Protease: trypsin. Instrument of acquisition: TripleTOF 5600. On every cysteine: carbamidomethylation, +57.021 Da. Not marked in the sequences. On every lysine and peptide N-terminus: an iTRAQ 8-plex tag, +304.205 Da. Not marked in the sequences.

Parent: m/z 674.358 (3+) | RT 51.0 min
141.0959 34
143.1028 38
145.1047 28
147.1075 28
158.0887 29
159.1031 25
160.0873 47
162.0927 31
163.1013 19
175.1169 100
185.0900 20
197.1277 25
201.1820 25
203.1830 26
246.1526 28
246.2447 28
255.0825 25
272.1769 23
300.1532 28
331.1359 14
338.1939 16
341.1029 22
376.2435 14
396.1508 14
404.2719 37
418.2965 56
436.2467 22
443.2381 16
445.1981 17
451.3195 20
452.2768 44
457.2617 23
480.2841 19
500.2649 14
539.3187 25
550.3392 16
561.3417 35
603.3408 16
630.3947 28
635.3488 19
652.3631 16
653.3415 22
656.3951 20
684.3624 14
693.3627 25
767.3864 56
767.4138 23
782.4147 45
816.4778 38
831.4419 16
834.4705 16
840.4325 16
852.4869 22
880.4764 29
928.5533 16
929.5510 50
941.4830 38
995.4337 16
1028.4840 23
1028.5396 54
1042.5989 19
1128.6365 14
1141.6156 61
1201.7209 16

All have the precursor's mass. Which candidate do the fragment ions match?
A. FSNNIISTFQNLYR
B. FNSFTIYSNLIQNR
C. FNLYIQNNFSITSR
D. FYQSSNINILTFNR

(A)

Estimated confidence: 0.99
Peaks accounted for:
- 158.0887: y_1-NH3
- 175.1169: y_1
- 452.2768: b_1
- 539.3187: b_2
- 635.3488: b_3-H2O
- 653.3415: b_3
- 693.3627: y_5
- 767.3864: b_4
- 840.4325: y_6
- 852.4869: a_5
- 880.4764: b_5
- 941.4830: y_7
- 1141.6156: y_9